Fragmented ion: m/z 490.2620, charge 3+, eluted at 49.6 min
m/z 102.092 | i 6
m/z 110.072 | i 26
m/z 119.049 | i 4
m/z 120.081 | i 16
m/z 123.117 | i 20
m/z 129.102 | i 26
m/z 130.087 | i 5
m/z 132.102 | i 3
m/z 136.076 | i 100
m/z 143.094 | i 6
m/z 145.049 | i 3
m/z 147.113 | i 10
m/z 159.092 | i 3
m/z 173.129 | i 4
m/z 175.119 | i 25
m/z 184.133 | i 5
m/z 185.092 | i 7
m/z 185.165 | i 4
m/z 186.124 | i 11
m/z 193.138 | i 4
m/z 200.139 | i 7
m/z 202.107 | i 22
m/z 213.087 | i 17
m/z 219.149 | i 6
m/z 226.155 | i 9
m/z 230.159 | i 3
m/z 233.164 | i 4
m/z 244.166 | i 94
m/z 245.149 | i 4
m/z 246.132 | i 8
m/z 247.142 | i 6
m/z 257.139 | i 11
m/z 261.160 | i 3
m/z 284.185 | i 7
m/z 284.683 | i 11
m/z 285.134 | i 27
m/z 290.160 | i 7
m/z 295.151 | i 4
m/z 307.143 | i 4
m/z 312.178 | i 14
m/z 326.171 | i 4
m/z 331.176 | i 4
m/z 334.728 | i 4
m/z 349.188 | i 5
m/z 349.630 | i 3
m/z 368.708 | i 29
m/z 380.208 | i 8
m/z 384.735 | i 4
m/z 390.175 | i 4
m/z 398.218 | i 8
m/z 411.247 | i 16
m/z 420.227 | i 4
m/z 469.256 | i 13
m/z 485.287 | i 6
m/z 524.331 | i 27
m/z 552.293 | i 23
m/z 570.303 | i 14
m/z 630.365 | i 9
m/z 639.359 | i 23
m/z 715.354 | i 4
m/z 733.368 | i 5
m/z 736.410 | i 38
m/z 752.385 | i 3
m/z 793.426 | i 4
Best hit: HFLATYPDLVHR, firm, 99%
Modifications: none
Molecular formula: C69H101N19O17
Calculated mass: 1467.7623 Da
Bond coverage: 10 of 11
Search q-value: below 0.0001
Peak identities: H immonium 110.072, F immonium 120.081, Y immonium 136.076, y1 175.119, internal-PD-CO 185.092, internal-PD 213.087, internal-FL-CO 233.164, a2 257.139, internal-FL 261.160, b2 285.134, y2-NH3 295.151, y2 312.178, internal-PDL 326.171, y6 2+ 368.708, b3-H2O 380.208, b3 398.218, y3 411.247, b4 469.256, y4 524.331, b5-H2O 552.293, b5 570.303, y5 639.359, b6-H2O 715.354, b6 733.368, y6 736.410

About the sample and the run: Species of origin: Ectocarpus siliculosus. Sample details: strain: Ec32; material: histones from isolated nuclei; extract: acid-extracted histones, SDS-PAGE gel band, protease digest. The digest was prepared with trypsin. For these measurements the instrument was Q Exactive HF-X and fragmentation was done by HCD.